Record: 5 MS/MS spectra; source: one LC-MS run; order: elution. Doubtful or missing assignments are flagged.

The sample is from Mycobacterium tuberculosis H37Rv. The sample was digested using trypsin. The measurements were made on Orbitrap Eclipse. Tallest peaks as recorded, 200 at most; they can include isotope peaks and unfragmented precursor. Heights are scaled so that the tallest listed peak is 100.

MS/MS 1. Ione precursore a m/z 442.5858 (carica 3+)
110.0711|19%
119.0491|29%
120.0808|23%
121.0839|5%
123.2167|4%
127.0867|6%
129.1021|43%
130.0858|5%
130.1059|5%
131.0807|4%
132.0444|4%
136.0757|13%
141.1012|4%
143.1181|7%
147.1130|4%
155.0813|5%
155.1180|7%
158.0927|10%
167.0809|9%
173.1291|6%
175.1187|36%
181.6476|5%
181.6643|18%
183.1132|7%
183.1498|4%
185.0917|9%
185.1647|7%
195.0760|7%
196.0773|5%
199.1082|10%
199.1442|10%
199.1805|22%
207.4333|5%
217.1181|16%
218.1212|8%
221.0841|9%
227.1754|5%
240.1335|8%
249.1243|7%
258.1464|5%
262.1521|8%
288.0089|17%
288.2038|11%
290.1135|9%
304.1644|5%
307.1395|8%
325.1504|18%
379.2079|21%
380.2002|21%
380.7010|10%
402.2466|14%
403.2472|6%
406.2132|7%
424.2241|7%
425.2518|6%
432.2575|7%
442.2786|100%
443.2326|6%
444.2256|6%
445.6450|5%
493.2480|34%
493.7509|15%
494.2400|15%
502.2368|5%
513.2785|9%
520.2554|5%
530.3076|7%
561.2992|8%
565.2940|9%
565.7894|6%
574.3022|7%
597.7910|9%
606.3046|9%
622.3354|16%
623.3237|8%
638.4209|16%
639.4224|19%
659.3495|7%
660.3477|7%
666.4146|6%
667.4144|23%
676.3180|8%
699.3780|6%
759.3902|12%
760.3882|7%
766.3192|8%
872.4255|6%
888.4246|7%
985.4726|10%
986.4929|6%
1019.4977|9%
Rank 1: ILLPEHKDFGR isolated at M+1
Certainty: 99%
Other contenders: nothing close
Modifications: none
Chemical formula: C61H97N17O16
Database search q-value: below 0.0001
Source protein: Uncharacterized protein Rv2083 (Rv2083, P9WLK3)
Protein positions: 293-303
Taxon: Mycobacterium tuberculosis
Interpreted peaks:
m/z 175.12: y_1
m/z 379.21: y_3
m/z 494.24: y_4
m/z 622.34: y_5
m/z 759.39: y_6
m/z 380.20: y_6(2+)
m/z 888.42: y_7
m/z 985.47: y_8
m/z 493.25: y_8(2+)
m/z 227.18: b_2
m/z 158.09: y_1-17
m/z 199.18: a_2
m/z 110.07: immonium H
m/z 120.08: immonium F
m/z 121.08: immonium F+i
m/z 380.70: y_6(2+)+i
m/z 493.75: y_8(2+)+i
m/z 760.39: y_6+i

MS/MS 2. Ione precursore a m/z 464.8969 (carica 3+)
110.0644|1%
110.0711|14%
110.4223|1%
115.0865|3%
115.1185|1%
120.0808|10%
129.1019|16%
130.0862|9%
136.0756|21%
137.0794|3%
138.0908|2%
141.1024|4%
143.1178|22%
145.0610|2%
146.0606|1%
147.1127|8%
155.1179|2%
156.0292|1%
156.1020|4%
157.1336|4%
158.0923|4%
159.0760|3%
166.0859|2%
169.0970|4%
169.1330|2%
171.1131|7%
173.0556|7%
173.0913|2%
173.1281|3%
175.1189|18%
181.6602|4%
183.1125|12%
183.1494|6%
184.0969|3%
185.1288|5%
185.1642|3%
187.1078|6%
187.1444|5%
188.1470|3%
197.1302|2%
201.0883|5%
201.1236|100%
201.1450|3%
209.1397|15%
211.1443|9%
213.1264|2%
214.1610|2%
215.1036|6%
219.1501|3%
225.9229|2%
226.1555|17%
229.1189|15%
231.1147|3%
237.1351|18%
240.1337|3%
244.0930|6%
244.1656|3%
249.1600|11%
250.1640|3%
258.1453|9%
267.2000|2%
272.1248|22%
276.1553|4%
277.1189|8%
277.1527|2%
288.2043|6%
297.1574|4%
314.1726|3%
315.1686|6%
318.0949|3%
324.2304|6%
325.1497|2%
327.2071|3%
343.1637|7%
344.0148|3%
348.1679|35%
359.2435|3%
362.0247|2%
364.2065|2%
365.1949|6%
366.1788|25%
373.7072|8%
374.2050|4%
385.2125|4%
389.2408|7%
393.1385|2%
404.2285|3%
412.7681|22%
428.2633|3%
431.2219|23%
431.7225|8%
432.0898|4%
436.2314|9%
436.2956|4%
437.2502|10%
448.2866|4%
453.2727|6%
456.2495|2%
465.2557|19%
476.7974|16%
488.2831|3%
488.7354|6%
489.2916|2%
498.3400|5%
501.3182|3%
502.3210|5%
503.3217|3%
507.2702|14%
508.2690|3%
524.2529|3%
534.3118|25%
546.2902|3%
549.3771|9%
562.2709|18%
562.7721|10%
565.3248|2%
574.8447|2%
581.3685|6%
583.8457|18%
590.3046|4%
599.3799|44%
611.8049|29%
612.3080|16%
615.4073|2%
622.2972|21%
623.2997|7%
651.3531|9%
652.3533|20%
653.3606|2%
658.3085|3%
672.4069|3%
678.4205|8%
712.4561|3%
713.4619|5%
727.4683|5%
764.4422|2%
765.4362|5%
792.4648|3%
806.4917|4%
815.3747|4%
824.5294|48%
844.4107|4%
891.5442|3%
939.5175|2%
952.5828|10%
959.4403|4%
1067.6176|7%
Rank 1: IAEAASDIDAAW(+3.99)R
Certainty: 40%
Other contenders: nothing close
Interpreted peaks:
m/z 175.12: y_1
m/z 365.19: y_2
m/z 436.23: y_3
m/z 507.27: y_4
m/z 622.30: y_5
m/z 185.13: b_2
m/z 314.17: b_3
m/z 385.21: b_4
m/z 456.25: b_5
m/z 658.31: b_7
m/z 158.09: y_1-17
m/z 348.17: y_2-17
m/z 157.13: a_2
m/z 508.27: y_4+i
m/z 623.30: y_5+i

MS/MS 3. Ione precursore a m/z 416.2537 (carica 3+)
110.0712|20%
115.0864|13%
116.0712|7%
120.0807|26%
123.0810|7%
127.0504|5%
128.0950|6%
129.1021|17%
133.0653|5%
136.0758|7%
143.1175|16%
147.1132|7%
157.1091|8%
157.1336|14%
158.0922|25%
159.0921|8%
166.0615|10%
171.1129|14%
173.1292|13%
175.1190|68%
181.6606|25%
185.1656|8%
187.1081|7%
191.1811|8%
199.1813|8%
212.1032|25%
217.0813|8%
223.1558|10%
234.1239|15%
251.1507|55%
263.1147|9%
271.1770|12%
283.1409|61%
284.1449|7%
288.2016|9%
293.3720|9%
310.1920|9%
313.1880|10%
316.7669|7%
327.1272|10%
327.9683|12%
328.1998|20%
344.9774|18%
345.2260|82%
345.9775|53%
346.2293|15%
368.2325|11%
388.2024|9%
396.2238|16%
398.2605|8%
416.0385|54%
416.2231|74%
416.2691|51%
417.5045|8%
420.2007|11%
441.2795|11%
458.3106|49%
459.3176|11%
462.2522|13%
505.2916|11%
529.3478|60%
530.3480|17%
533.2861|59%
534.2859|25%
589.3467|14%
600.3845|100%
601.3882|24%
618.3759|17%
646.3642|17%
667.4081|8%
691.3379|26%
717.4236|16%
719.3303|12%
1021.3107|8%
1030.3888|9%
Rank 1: LHPNAIAALGIR isolated at M+1
Certainty: 99%
Other contenders: nothing close
Modifications: none
Chemical formula: C56H96N18O14
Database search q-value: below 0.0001
Source protein: Conserved ATPase (Rv0435c, P96281)
Protein positions: 30-41
Taxon: Mycobacterium tuberculosis
Interpreted peaks:
m/z 175.12: y_1
m/z 288.20: y_2
m/z 345.23: y_3
m/z 458.31: y_4
m/z 529.35: y_5
m/z 600.38: y_6
m/z 251.15: b_2
m/z 462.25: b_4
m/z 533.29: b_5
m/z 646.36: b_6
m/z 157.11: y_1-18
m/z 158.09: y_1-17
m/z 271.18: y_2-17
m/z 328.20: y_3-17
m/z 441.28: y_4-17
m/z 223.16: a_2
m/z 505.29: a_5
m/z 618.38: a_6
m/z 143.12: int LG-28
m/z 171.11: int LG
m/z 212.10: int PN
m/z 283.14: int PNA
m/z 313.19: int AALG
m/z 396.22: int PNAI
m/z 420.20: int HPNA
m/z 110.07: immonium H
m/z 284.14: int PNA+i
m/z 346.23: y_3+i
m/z 459.32: y_4+i
m/z 530.35: y_5+i
m/z 534.29: b_5+i
m/z 601.39: y_6+i

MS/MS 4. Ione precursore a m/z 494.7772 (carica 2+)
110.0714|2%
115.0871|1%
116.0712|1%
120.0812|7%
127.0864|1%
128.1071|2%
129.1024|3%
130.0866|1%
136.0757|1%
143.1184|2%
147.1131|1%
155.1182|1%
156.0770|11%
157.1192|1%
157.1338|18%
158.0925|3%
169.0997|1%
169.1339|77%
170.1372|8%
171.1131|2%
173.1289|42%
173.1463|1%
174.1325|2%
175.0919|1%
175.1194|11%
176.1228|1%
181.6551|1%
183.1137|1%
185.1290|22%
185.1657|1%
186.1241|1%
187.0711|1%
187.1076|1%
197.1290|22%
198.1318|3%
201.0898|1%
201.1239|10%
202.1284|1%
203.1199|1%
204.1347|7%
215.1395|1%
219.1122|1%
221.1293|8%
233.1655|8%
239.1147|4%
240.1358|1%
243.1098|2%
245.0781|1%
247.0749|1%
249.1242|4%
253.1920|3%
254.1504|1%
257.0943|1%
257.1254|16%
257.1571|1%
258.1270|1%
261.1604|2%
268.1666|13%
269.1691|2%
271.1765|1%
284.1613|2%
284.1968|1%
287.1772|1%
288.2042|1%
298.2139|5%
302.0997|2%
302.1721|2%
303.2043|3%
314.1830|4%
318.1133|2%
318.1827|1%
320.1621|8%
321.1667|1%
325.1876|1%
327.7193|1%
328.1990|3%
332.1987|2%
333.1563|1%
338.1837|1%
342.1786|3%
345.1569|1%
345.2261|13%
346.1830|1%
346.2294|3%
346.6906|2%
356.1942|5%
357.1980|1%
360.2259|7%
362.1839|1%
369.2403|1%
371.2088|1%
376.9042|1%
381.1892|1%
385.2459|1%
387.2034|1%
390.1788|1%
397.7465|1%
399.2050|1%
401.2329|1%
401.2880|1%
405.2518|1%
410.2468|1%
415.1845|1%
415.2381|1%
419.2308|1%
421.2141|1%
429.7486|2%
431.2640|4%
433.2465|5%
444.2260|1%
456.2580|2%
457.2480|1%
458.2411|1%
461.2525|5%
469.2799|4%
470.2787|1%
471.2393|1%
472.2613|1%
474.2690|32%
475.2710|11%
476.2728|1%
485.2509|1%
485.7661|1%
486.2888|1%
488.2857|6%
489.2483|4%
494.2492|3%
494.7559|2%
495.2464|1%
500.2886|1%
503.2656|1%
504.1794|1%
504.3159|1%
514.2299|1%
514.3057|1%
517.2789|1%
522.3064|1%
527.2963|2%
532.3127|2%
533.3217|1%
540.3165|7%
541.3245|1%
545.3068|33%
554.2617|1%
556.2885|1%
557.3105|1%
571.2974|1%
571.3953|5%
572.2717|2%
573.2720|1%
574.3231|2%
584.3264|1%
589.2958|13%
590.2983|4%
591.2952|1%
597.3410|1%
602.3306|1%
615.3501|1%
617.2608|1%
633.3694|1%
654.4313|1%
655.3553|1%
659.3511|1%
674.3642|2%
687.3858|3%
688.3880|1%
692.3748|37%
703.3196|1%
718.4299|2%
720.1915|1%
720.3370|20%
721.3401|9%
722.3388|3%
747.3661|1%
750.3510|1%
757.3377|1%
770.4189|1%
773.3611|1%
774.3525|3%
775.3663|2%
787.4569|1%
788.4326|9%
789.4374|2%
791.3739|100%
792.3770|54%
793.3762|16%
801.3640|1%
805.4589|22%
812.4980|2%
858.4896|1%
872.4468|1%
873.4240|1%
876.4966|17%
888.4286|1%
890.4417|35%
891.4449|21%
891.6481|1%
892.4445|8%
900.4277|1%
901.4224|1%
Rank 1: TVTFALVTH
Certainty: 95%
Other contenders: nothing close
Modifications: none
Chemical formula: C46H73N11O13
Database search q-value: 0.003
Source protein: Putative pterin-4-alpha-carbinolamine dehydratase (Rv1159A, P9WI93)
Protein positions: 64-72
Taxon: Mycobacterium tuberculosis
Interpreted peaks:
m/z 156.08: y_1
m/z 257.13: y_2
m/z 356.19: y_3
m/z 469.28: y_4
m/z 540.32: y_5
m/z 687.39: y_6
m/z 788.43: y_7
m/z 201.12: b_2
m/z 302.17: b_3
m/z 633.37: b_6
m/z 239.11: y_2-18
m/z 338.18: y_3-18
m/z 522.31: y_5-18
m/z 770.42: y_7-18
m/z 183.11: b_2-18
m/z 284.16: b_3-18
m/z 615.35: b_6-18
m/z 173.13: a_2
m/z 110.07: immonium H
m/z 120.08: immonium F
m/z 174.13: a_2+i
m/z 202.13: b_2+i
m/z 258.13: y_2+i
m/z 357.20: y_3+i
m/z 470.28: y_4+i
m/z 541.32: y_5+i
m/z 688.39: y_6+i
m/z 789.44: y_7+i

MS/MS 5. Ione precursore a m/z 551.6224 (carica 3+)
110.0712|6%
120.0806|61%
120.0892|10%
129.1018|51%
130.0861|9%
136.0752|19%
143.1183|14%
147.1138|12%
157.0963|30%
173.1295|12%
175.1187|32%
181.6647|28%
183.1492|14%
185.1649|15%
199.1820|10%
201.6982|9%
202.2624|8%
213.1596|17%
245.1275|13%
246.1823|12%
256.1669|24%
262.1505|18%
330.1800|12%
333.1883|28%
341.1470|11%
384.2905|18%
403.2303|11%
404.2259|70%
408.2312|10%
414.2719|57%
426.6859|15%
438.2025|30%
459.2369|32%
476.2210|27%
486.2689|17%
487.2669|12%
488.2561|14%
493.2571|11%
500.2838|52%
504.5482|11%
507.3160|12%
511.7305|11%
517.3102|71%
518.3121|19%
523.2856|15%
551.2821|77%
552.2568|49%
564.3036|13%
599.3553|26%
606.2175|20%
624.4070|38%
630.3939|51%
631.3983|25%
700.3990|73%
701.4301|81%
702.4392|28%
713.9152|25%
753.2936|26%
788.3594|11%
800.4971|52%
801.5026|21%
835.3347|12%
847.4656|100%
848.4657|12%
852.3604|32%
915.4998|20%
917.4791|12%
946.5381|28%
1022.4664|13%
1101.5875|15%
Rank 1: M(+15.99)GSNAEFVVALLAASR isolated at M+1
Certainty: 99%
Other contenders: nothing close
Modifications: oxidation on M1
Chemical formula: C71H118N20O23S
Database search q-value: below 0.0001
Source protein: Probable fatty-acid-CoA ligase FadD7 (Fatty-acid-CoA synthetase) (Fatty-acid-CoA synthase) (fadD7, O07169)
Protein positions: 66-81
Taxon: Mycobacterium tuberculosis
Interpreted peaks:
m/z 175.12: y_1
m/z 262.15: y_2
m/z 333.19: y_3
m/z 404.23: y_4
m/z 517.31: y_5
m/z 630.39: y_6
m/z 701.43: y_7
m/z 800.50: y_8
m/z 606.22: b_6
m/z 753.29: b_7
m/z 852.36: b_8
m/z 1022.47: b_10
m/z 245.13: y_2-17
m/z 500.28: y_5-17
m/z 788.36: b_8-64
m/z 835.33: b_8-17
m/z 256.17: int LAA
m/z 120.08: immonium F
m/z 518.31: y_5+i
m/z 631.40: y_6+i
m/z 702.44: y_7+i
m/z 801.50: y_8+i